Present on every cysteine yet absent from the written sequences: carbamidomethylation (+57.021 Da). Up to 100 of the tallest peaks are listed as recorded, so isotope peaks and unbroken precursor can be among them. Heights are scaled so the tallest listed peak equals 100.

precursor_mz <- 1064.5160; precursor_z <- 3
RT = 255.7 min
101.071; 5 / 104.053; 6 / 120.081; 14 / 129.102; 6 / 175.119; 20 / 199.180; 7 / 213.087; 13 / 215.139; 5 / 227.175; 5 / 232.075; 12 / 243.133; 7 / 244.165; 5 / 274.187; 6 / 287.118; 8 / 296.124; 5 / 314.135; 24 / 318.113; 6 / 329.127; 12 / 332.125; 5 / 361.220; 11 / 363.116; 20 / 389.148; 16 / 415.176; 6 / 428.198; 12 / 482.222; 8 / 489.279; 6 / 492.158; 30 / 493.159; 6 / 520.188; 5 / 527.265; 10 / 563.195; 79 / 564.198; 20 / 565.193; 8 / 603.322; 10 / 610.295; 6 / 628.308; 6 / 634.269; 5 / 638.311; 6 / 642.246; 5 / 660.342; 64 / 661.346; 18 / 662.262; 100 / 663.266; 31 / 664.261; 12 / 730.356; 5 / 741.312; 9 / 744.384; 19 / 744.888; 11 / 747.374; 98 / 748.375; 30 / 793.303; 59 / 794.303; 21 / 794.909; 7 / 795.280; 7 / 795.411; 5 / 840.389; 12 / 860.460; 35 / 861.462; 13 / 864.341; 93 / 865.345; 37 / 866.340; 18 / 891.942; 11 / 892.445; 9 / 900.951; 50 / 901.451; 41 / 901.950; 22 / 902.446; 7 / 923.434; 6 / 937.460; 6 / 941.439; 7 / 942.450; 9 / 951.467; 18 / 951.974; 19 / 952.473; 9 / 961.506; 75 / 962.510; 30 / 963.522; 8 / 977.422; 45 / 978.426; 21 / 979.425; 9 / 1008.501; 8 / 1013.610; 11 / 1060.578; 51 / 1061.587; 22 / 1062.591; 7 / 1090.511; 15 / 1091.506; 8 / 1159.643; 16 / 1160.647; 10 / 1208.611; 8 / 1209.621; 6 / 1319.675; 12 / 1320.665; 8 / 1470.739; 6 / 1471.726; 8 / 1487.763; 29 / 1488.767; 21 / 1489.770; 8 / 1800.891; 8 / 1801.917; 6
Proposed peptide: [Carbamyl]-MGMEAVMALLEATPDTPACVVTLSGNQSVR 99%
Mods: carbamylation on the N-terminus | Precursor mass error: +4.1 ppm | Intensity explained: 89% | Bond coverage: 25 of 29 | Species: Homo sapiens | Precursor neutral mass: 3190.526 Da | Order taken from the database: M1-G2, E11-A12, P14-D15, P17-A18
Labelled peaks:
- immonium Q, 101.071
- immonium M, 104.053
- y1, 175.119
- int(LL-CO), 199.180
- int(PD), 213.087
- int(TL), 215.139
- int(LL), 227.175
- b2, 232.075
- int(LE), 243.133
- y2, 274.187
- int(TPD-H2O), 296.124
- int(TPD), 314.135
- int(GME), 318.113
- int(PAC), 329.127
- int(MEA), 332.125
- y3, 361.220
- b3, 363.116
- int(GMEA), 389.148
- int(PACV), 428.198
- int(PDTPA), 482.222
- y4, 489.279
- b4, 492.158
- b4 M+1, 493.159
- int(PACVV), 527.265
- b5, 563.195
- b5 M+1, 564.198
- y5, 603.322
- int(PACVVT), 628.308
- a6, 634.269
- y6, 660.342
- y6 M+1, 661.346
- b6, 662.262
- b6 M+1, 663.266
- y14²⁺, 744.384
- y14²⁺ M+1, 744.888
- y7, 747.374
- y7 M+1, 748.375
- b7, 793.303
- b7 M+1, 794.303
- y15²⁺, 794.909
- y15²⁺ M+1, 795.411
- y8, 860.460
- y8 M+1, 861.462
- b8, 864.341
- b8 M+1, 865.345
- y17-H2O²⁺, 891.942
- y17-H2O²⁺ M+1, 892.445
- y17²⁺, 900.951
- y17²⁺ M+1, 901.451
- y17²⁺ M+2, 901.950
- y17²⁺ M+3, 902.446
- y18²⁺, 951.467
- y18²⁺ M+1, 951.974
- y18²⁺ M+2, 952.473
- y9, 961.506
- y9 M+1, 962.510
- y9 M+2, 963.522
- b9, 977.422
- b9 M+1, 978.426
- b9 M+2, 979.425
- y10, 1060.578
- y10 M+1, 1061.587
- y10 M+2, 1062.591
- b10, 1090.511
- b10 M+1, 1091.506
- y11, 1159.643
- y11 M+1, 1160.647
- y12, 1319.675
- y14-NH3, 1470.739
- y28-H2O²⁺, 1471.726
- y14, 1487.763
- y14 M+1, 1488.767
- y14 M+2, 1489.770
- y17, 1800.891

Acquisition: Organism: Homo sapiens. Sample conditions: material: cell line; strain: KURAMOCHI. Proteins were digested with trypsin. Precursors were fragmented using HCD.